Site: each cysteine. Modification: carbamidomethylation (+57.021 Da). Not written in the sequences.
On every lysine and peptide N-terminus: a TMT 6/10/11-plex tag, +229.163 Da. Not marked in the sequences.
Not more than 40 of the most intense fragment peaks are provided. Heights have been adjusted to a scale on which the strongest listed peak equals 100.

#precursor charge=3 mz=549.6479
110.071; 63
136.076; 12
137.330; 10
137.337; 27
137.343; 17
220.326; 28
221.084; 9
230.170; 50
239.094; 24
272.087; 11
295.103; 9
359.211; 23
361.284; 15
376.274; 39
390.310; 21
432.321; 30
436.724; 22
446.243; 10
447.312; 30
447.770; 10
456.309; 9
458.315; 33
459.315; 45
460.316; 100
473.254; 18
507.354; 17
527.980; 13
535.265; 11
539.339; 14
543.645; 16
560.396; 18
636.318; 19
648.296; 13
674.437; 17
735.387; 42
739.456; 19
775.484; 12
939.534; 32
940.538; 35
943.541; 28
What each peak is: 376.274 y1; 447.312 y2; 560.396 y3; 674.437 y4; 775.484 y5; 473.254 b2; 636.318 b3; 735.387 b4; 436.724 b5++; 447.770 y6-H2O++; 535.265 b7-H2O++; 543.645 parent-H2O+++; 110.071 H immonium; 136.076 Y immonium; 230.170 cleaved tag
Best hit: QDYVHTNLAK (99%)
Mods: only the fixed ones; Molecular formula: C68[13C]8H121N17[15N]2O21; Error: +1.5 ppm; Bond coverage: 8 of 9; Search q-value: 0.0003; Protein match: Carbon monoxide dehydrogenase (cooS, A0ABX6NDV2); Precursor neutral mass: 1645.922 Da; Order taken from the database: Q1-D2

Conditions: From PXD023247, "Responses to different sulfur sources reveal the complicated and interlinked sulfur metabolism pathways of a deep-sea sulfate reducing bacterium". Organism: Oceanidesulfovibrio marinus. Conditions of this sample: run type: fraction series; strain: CS1; material: cells. Digestion of the proteins employed trypsin. These are HCD spectra acquired on Q Exactive Plus.